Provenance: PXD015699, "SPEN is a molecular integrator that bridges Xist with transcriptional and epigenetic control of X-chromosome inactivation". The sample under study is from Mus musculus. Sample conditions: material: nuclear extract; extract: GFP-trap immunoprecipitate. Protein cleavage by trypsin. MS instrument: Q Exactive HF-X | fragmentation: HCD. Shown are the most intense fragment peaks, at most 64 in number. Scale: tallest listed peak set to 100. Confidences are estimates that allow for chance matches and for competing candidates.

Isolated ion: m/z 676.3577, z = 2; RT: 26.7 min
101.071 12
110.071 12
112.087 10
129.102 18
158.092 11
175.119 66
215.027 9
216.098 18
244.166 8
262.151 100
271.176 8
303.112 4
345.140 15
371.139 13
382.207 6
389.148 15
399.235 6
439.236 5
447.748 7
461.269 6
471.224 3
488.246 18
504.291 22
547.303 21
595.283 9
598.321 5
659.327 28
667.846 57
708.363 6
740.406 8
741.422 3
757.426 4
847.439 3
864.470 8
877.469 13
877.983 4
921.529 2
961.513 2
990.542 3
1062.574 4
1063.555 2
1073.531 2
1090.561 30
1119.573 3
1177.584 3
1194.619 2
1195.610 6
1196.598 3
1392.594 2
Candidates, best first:
1. SQELHLRPESR, 0.99
Molecular formula: C56H94N20O19
Theoretical neutral mass: 1350.7004 Da
Precursor error: +0.3 ppm
Backbone bonds with an ion: 9 of 10
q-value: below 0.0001
Protein match: Nuclear receptor corepressor 2 (Ncor2, Q9WU42)
Species: Mus musculus
Observed mass: 1350.701 Da
Residues whose order the peaks leave open: S1-Q2
Interpreted peaks: imm Q 101.07, imm H 110.07, imm R-NH3 112.09, y1-NH3 158.09, y1 175.12, b2 216.10, y2 262.15, b3 345.14, y7-NH3^2+ 439.24, y7^2+ 447.75, y4-NH3 471.22, y4 488.25, y8^2+ 504.29, b5 595.28, p-NH3^2+ 667.85, b6 708.36, y6-NH3 740.41, y6 757.43, b7-NH3 847.44, b7 864.47, y7-NH3 877.47, b8 961.51, y8-NH3 990.54, a9 1062.57, b9-NH3 1073.53, b9 1090.56, b10 1177.58